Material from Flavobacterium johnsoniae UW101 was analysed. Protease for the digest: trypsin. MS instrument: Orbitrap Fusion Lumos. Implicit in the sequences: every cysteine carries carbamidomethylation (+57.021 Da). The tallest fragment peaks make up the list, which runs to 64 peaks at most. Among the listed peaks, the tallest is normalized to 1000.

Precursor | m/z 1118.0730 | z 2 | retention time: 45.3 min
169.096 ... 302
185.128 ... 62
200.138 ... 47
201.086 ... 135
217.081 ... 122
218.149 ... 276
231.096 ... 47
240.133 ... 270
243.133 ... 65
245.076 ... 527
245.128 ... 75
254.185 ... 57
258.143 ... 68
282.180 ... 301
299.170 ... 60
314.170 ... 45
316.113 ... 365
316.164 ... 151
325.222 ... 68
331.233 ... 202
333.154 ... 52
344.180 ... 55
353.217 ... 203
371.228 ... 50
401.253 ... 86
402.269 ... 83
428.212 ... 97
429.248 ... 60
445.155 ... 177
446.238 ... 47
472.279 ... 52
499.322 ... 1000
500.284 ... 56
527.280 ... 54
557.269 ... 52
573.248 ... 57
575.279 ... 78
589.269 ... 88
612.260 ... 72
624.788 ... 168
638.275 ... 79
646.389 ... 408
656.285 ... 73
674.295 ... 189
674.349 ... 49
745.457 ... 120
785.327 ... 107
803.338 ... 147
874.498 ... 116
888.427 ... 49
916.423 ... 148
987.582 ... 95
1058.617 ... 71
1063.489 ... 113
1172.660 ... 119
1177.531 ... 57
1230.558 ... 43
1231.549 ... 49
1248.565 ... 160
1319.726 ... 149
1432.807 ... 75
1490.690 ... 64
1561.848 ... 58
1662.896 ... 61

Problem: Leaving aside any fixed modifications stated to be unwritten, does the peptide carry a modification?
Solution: None.

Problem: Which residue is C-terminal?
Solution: It is lysine (K).

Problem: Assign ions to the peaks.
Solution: y2 at 218.149 | y3 at 331.233 | y4 at 402.269 | y5 at 499.322 | y6 at 646.389 | y7 at 745.457 | y8 at 874.498 | y9 at 987.582 | y10 at 1058.617 | y11 at 1172.660 | y12 at 1319.726 | y13 at 1432.807 | y14 at 1561.848 | y15 at 1662.896 | b2 at 245.076 | b3 at 316.113 | b4 at 445.155 | b5 at 573.248 | b6 at 674.295 | b7 at 803.338 | b8 at 916.423 | b9 at 1063.489 | b10 at 1177.531 | b10^2 at 589.269 | b11 at 1248.565 | b11^2 at 624.788 | b13 at 1490.690 | y2-H2O at 200.138 | b6-H2O at 656.285 | b7-H2O at 785.327 | b11-H2O at 1230.558 | b11-NH3 at 1231.549 | a2 at 217.081 | a8 at 888.427 | int(PA) at 169.096 | int(AL) at 185.128 | int(EA) at 201.086 | int(TE) at 231.096 | int(EK-H2O) at 240.133 | int(EL) at 243.133 | int(FP) at 245.128 | int(EK) at 258.143 | int(PAI) at 282.180 | int(NAL) at 299.170 | int(ALE) at 314.170 | int(FPA) at 316.164 | int(FNA) at 333.154 | int(TEL) at 344.180 | int(PAIA) at 353.217 | int(NALE) at 428.212 | int(FPAI) at 429.248 | int(LFNA) at 446.238

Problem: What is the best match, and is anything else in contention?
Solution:
* DEAEKTELFNALEVFPAIAK: very high, 99%